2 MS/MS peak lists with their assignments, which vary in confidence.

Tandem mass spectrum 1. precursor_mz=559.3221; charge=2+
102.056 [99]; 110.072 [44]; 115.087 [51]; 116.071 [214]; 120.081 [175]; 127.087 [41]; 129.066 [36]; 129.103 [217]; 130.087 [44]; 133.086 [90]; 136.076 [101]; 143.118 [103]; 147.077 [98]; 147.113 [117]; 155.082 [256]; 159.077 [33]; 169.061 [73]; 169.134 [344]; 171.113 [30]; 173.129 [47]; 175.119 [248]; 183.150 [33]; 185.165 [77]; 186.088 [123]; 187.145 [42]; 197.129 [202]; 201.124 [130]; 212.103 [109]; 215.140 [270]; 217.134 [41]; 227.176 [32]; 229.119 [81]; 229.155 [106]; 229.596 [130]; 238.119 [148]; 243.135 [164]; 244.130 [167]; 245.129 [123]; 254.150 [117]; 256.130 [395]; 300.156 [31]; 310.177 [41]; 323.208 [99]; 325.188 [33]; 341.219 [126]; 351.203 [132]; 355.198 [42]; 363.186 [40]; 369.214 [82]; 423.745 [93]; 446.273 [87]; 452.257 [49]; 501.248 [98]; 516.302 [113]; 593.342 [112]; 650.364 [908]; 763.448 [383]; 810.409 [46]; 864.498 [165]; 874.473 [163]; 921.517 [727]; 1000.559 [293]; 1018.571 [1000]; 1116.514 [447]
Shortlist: no reliable match

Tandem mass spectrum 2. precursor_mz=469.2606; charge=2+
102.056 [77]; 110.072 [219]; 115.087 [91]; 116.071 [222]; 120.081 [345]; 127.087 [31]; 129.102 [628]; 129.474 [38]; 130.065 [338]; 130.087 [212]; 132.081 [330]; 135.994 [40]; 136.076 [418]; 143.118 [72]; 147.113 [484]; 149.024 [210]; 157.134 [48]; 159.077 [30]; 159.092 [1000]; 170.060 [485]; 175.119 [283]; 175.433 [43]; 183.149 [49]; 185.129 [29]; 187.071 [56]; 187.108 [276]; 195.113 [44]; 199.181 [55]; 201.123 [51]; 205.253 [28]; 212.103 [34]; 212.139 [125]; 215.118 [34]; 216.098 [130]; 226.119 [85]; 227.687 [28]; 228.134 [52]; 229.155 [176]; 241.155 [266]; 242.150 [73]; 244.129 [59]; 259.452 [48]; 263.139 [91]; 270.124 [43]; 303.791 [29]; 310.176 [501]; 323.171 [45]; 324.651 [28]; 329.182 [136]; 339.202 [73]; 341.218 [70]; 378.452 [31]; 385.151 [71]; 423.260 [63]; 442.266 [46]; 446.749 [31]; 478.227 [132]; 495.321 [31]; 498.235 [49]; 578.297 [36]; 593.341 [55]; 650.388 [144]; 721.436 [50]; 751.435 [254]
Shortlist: unidentified

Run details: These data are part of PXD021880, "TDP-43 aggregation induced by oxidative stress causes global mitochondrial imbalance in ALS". The sample was obtained from Mus musculus. Cleavage enzyme: trypsin. What were the spectra measured on? Q Exactive HF. Multiply charged fragments may be listed at their singly charged m/z, since the data were charge-deconvoluted.